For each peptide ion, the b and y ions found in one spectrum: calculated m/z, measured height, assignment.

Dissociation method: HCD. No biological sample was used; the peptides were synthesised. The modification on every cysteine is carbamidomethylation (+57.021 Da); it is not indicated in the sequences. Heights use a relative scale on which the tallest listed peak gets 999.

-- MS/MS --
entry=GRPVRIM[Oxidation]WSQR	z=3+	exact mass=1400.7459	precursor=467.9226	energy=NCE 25
│ m/z │ intensity │ label │
│ 175.1190 │ 228 │ y1 │
│ 214.1299 │ 203 │ b2 │
│ 283.6797 │ 53 │ b5²⁺ │
│ 288.6481 │ 10 │ y4²⁺ │
│ 303.1775 │ 28 │ y2 │
│ 362.1658 │ 25 │ y5²⁺ │
│ 390.2096 │ 68 │ y3 │
│ 410.2510 │ 25 │ b4 │
│ 413.7394 │ 19 │ b7²⁺ │
│ 418.7078 │ 22 │ y6²⁺ │
│ 496.7584 │ 15 │ y7²⁺ │
│ 506.7791 │ 34 │ b8²⁺ │
│ 546.2925 │ 74 │ y8²⁺ │
│ 550.2951 │ 93 │ b9²⁺ │
│ 576.2889 │ 162 │ y4 │
│ 594.8190 │ 999 │ y9²⁺ │
│ 614.3244 │ 269 │ b10²⁺ │
│ 723.3243 │ 36 │ y5 │
│ 836.4083 │ 36 │ y6 │

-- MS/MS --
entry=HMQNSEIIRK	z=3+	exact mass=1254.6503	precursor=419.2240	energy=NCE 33
│ m/z │ intensity │ label │
│ 147.1128 │ 999 │ y1 │
│ 269.1067 │ 674 │ b2 │
│ 303.2139 │ 168 │ y2 │
│ 397.1653 │ 309 │ b3 │
│ 416.2980 │ 761 │ y3 │
│ 511.2082 │ 390 │ b4 │
│ 529.3820 │ 994 │ y4 │
│ 598.2402 │ 267 │ b5 │
│ 658.4246 │ 351 │ y5 │
│ 745.4567 │ 208 │ y6 │

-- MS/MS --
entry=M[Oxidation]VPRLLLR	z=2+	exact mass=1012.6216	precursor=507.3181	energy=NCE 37
│ m/z │ intensity │ label │
│ 175.1190 │ 999 │ y1 │
│ 247.1111 │ 54 │ b2 │
│ 288.2030 │ 72 │ y2 │
│ 384.2661 │ 567 │ y6²⁺ │
│ 401.2871 │ 71 │ y3 │
│ 433.8004 │ 135 │ y7²⁺ │
│ 514.3712 │ 183 │ y4 │
│ 767.5250 │ 147 │ y6 │
│ 839.5172 │ 97 │ b7 │

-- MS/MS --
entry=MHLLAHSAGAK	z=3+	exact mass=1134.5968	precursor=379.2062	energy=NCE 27
│ m/z │ intensity │ label │
│ 147.1128 │ 304 │ y1 │
│ 217.1239 │ 7 │ y5²⁺ │
│ 218.1499 │ 73 │ y2 │
│ 269.1067 │ 999 │ b2 │
│ 275.1714 │ 189 │ y3 │
│ 285.6534 │ 271 │ y6²⁺ │
│ 321.1719 │ 234 │ y7²⁺ │
│ 346.2085 │ 236 │ y4 │
│ 352.1891 │ 159 │ b6²⁺ │
│ 377.7140 │ 314 │ y8²⁺ │
│ 382.1907 │ 277 │ b3 │
│ 395.7051 │ 115 │ b7²⁺ │
│ 431.2236 │ 31 │ b8²⁺ │
│ 433.2405 │ 768 │ y5 │
│ 434.2560 │ 472 │ y9²⁺ │
│ 459.7343 │ 240 │ b9²⁺ │
│ 495.2748 │ 112 │ b4 │
│ 502.7854 │ 438 │ y10²⁺ │
│ 566.3119 │ 220 │ b5 │
│ 570.2994 │ 249 │ y6 │
│ 641.3365 │ 535 │ y7 │
│ 703.3708 │ 28 │ b6 │
│ 754.4206 │ 317 │ y8 │
│ 867.5047 │ 104 │ y9 │

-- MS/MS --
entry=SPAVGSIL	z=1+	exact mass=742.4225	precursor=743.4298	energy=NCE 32
│ m/z │ intensity │ label │
│ 185.0921 │ 199 │ b2 │
│ 245.1860 │ 80 │ y2 │
│ 256.1292 │ 999 │ b3 │
│ 355.1976 │ 330 │ b4 │
│ 412.2191 │ 163 │ b5 │
│ 499.2511 │ 128 │ b6 │
│ 612.3351 │ 85 │ b7 │

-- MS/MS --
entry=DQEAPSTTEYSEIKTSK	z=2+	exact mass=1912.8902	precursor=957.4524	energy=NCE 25
│ m/z │ intensity │ label │
│ 234.1448 │ 39 │ y2 │
│ 244.0928 │ 419 │ b2 │
│ 335.1925 │ 136 │ y3 │
│ 373.1354 │ 713 │ b3 │
│ 444.1725 │ 555 │ b4 │
│ 463.2875 │ 125 │ y4 │
│ 541.2253 │ 33 │ b5 │
│ 576.3715 │ 83 │ y5 │
│ 705.4141 │ 23 │ y6 │
│ 729.3050 │ 44 │ b7 │
│ 735.8698 │ 999 │ y13²⁺ │
│ 771.3883 │ 504 │ y14²⁺ │
│ 792.4462 │ 86 │ y7 │
│ 830.3527 │ 29 │ b8 │
│ 835.9096 │ 245 │ y15²⁺ │
│ 899.9389 │ 277 │ y16²⁺ │
│ 955.5095 │ 106 │ y8 │
│ 1084.5521 │ 71 │ y9 │
│ 1185.5997 │ 104 │ y10 │
│ 1286.6475 │ 47 │ y11 │
│ 1373.6794 │ 46 │ y12 │
│ 1470.7322 │ 487 │ y13 │
│ 1541.7693 │ 37 │ y14 │

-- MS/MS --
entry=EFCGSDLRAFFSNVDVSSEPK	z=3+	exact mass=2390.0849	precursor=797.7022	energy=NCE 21
│ m/z │ intensity │ label │
│ 147.1128 │ 43 │ y1 │
│ 187.1077 │ 33 │ y3²⁺ │
│ 244.1656 │ 270 │ y2 │
│ 277.1183 │ 239 │ b2 │
│ 373.2082 │ 40 │ y3 │
│ 437.1489 │ 142 │ b3 │
│ 460.2402 │ 82 │ y4 │
│ 531.2591 │ 78 │ y10²⁺ │
│ 547.2722 │ 232 │ y5 │
│ 592.2637 │ 68 │ b10²⁺ │
│ 604.7933 │ 141 │ y11²⁺ │
│ 646.3406 │ 225 │ y6 │
│ 665.7979 │ 73 │ b11²⁺ │
│ 709.3139 │ 99 │ b12²⁺ │
│ 761.3676 │ 999 │ y7 │
│ 766.3354 │ 87 │ b13²⁺ │
│ 791.8966 │ 43 │ y14²⁺ │
│ 815.8696 │ 228 │ b14²⁺ │
│ 848.4387 │ 224 │ y15²⁺ │
│ 860.4360 │ 292 │ y8 │
│ 905.9521 │ 162 │ y16²⁺ │
│ 949.4681 │ 197 │ y17²⁺ │
│ 974.4789 │ 206 │ y9 │
│ 977.9789 │ 728 │ y18²⁺ │
│ 1057.9943 │ 643 │ y19²⁺ │
│ 1061.5110 │ 286 │ y10 │
│ 1183.5200 │ 48 │ b10 │
│ 1208.5793 │ 175 │ y11 │

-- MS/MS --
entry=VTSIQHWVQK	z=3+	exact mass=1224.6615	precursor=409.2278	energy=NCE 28
│ m/z │ intensity │ label │
│ 138.0893 │ 60 │ y2²⁺ │
│ 147.1128 │ 279 │ y1 │
│ 201.1234 │ 365 │ b2 │
│ 275.1714 │ 164 │ y2 │
│ 280.6632 │ 4 │ y4²⁺ │
│ 349.1927 │ 30 │ y5²⁺ │
│ 374.2398 │ 163 │ y3 │
│ 413.2219 │ 115 │ y6²⁺ │
│ 426.7218 │ 8 │ b7²⁺ │
│ 469.7640 │ 231 │ y7²⁺ │
│ 513.2800 │ 819 │ y8²⁺ │
│ 560.3191 │ 311 │ y4 │
│ 563.8038 │ 999 │ y9²⁺ │
│ 697.3780 │ 410 │ y5 │
│ 825.4366 │ 277 │ y6 │
│ 852.4363 │ 124 │ b7 │
│ 938.5207 │ 63 │ y7 │
│ 1025.5527 │ 15 │ y8 │

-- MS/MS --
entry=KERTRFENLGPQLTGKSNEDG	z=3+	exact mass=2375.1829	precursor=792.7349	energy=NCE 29
│ m/z │ intensity │ label │
│ 191.0663 │ 109 │ y2 │
│ 320.1089 │ 108 │ y3 │
│ 336.2010 │ 61 │ b5²⁺ │
│ 414.2459 │ 42 │ b3 │
│ 434.1518 │ 62 │ y4 │
│ 474.2565 │ 143 │ b7²⁺ │
│ 521.1838 │ 100 │ y5 │
│ 531.2780 │ 155 │ b8²⁺ │
│ 573.2753 │ 43 │ y11²⁺ │
│ 587.8200 │ 160 │ b9²⁺ │
│ 601.7860 │ 37 │ y12²⁺ │
│ 616.3307 │ 408 │ b10²⁺ │
│ 649.2787 │ 116 │ y6 │
│ 664.8571 │ 107 │ b11²⁺ │
│ 706.3002 │ 167 │ y7 │
│ 728.8864 │ 726 │ b12²⁺ │
│ 785.4285 │ 810 │ b13²⁺ │
│ 807.3479 │ 196 │ y8 │
│ 835.9523 │ 543 │ b14²⁺ │
│ 864.4630 │ 783 │ b15²⁺ │
│ 928.5105 │ 999 │ b16²⁺ │
│ 972.0265 │ 60 │ b17²⁺ │
│ 1029.0480 │ 102 │ b18²⁺ │

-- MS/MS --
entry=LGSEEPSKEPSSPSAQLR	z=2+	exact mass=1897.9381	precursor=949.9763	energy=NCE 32
│ m/z │ intensity │ label │
│ 171.1128 │ 29 │ b2 │
│ 175.1190 │ 118 │ y1 │
│ 258.1448 │ 53 │ b3 │
│ 288.2030 │ 16 │ y2 │
│ 387.1874 │ 35 │ b4 │
│ 416.2616 │ 28 │ y3 │
│ 471.7538 │ 19 │ y9²⁺ │
│ 516.2300 │ 50 │ b5 │
│ 600.3226 │ 22 │ y11²⁺ │
│ 643.8386 │ 22 │ y12²⁺ │
│ 671.3835 │ 148 │ y6 │
│ 692.3650 │ 277 │ y13²⁺ │
│ 700.3148 │ 29 │ b7 │
│ 756.8863 │ 43 │ y14²⁺ │
│ 758.4155 │ 57 │ y7 │
│ 828.4098 │ 48 │ b8 │
│ 845.4476 │ 45 │ y8 │
│ 864.9236 │ 70 │ y16²⁺ │
│ 893.4343 │ 53 │ y17²⁺ │
│ 942.5003 │ 999 │ y9 │
│ 957.4524 │ 165 │ b9 │
│ 1071.5430 │ 311 │ y10 │
│ 1199.6378 │ 73 │ y11 │
│ 1286.6699 │ 83 │ y12 │
│ 1383.7227 │ 402 │ y13 │
│ 1483.6910 │ 19 │ b15 │
│ 1512.7653 │ 22 │ y14 │

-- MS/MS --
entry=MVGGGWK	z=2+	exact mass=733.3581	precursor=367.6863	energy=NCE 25
│ m/z │ intensity │ label │
│ 147.1128 │ 38 │ y1 │
│ 231.1162 │ 127 │ b2 │
│ 288.1376 │ 6 │ b3 │
│ 302.1661 │ 15 │ y6²⁺ │
│ 333.1921 │ 29 │ y2 │
│ 390.2136 │ 26 │ y3 │
│ 447.2350 │ 33 │ y4 │
│ 504.2565 │ 999 │ y5 │
│ 603.3250 │ 366 │ y6 │

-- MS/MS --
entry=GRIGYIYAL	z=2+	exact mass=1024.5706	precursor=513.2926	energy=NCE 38
│ m/z │ intensity │ label │
│ 132.1019 │ 702 │ y1 │
│ 203.1390 │ 403 │ y2 │
│ 214.1299 │ 72 │ b2 │
│ 327.2139 │ 21 │ b3 │
│ 330.6950 │ 9 │ b6²⁺ │
│ 366.2024 │ 15 │ y3 │
│ 384.2354 │ 46 │ b4 │
│ 547.2987 │ 626 │ b5 │
│ 660.3828 │ 999 │ b6 │
│ 823.4461 │ 487 │ b7 │
│ 894.4832 │ 118 │ b8 │

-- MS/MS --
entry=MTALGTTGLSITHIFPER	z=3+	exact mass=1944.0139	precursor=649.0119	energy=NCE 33
│ m/z │ intensity │ label │
│ 175.1190 │ 642 │ y1 │
│ 233.0954 │ 472 │ b2 │
│ 304.1326 │ 330 │ b3 │
│ 401.2143 │ 438 │ y3 │
│ 548.2827 │ 553 │ y4 │
│ 635.3511 │ 534 │ y11²⁺ │
│ 661.3668 │ 386 │ y5 │
│ 685.8750 │ 514 │ y12²⁺ │
│ 736.3988 │ 546 │ y13²⁺ │
│ 764.9095 │ 999 │ y14²⁺ │
│ 798.4257 │ 504 │ y6 │
│ 821.4371 │ 410 │ b16²⁺ │
│ 821.4516 │ 410 │ y15²⁺ │
│ 856.9702 │ 299 │ y16²⁺ │
│ 899.4734 │ 753 │ y7 │
│ 1012.5574 │ 299 │ y8 │
│ 1099.5895 │ 494 │ y9 │